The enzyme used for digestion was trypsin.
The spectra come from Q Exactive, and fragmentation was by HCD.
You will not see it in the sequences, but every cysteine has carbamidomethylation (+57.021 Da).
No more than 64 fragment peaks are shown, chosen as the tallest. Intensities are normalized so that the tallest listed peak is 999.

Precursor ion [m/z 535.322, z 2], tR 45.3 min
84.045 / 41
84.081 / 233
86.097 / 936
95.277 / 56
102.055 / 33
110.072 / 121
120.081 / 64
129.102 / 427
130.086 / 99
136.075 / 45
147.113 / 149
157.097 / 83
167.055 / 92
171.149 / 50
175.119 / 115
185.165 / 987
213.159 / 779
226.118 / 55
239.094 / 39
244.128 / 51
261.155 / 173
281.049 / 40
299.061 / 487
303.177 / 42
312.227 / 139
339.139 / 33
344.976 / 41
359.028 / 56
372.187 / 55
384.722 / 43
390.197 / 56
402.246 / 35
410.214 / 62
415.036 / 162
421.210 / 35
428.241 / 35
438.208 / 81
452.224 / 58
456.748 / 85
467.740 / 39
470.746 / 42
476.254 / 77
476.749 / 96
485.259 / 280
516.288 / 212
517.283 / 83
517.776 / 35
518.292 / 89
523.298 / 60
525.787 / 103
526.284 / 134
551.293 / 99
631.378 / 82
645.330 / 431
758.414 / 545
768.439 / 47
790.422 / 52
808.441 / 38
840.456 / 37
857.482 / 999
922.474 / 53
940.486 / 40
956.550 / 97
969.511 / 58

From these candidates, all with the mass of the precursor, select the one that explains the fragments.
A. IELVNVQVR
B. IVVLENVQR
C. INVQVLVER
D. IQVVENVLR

Candidate B, IVVLENVQR. In terms of matched b and y ions, the counts are 3 for A, 10 for B, 2 for C and 2 for D.

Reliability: 99%
Peak assignments:
- 84.045: imm E-H2O
- 86.097: imm L/I
- 102.055: imm E
- 175.119: y_1
- 185.165: a_2
- 213.159: b_2
- 303.177: y_2
- 312.227: b_3
- 402.246: y_3
- 516.288: y_4
- 645.330: y_5
- 758.414: y_6
- 840.456: y_7-NH3
- 857.482: y_7
- 956.550: y_8